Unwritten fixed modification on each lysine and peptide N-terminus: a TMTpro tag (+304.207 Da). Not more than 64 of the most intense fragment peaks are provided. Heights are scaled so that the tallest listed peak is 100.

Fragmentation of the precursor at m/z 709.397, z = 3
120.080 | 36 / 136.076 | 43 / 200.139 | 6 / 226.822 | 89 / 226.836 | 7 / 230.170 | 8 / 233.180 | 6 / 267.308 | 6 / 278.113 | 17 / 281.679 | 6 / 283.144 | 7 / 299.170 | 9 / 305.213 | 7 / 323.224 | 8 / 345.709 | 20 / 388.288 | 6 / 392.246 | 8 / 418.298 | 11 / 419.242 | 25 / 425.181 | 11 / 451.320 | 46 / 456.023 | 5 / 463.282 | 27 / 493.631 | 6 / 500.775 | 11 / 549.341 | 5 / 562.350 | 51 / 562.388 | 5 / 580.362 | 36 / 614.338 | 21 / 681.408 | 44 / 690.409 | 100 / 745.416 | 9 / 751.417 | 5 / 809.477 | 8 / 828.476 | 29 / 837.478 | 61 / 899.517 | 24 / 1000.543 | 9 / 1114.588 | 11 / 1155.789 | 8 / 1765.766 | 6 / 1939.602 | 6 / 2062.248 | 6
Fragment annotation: [(120.080, "immonium F"), (136.076, "immonium Y"), (278.113, "internal YN"), (281.679, "y2-H2O^2"), (299.170, "internal AVQ"), (305.213, "whole tag"), (392.246, "b1"), (425.181, "internal FYN"), (451.320, "y1"), (463.282, "b2"), (562.350, "b3"), (580.362, "y2"), (681.408, "y3"), (690.409, "b4"), (809.477, "a5"), (828.476, "y4"), (837.478, "b5"), (899.517, "y5"), (1000.543, "b6"), (1114.588, "b7")]
Likeliest peptide: SAVQFYNLAFTEK [very strong, 99%]
Mods: only the fixed ones; Calculated mass: 2125.1705 Da; Intensity explained: 66%; Backbone bonds with an ion: 12 of 12; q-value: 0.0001

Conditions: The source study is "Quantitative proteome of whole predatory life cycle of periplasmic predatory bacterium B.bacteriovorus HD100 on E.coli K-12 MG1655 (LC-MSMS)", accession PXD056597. In terms of species, the sample is from Bdellovibrio bacteriovorus HD100. Cleaved with trypsin. Acquired on Orbitrap Fusion Lumos.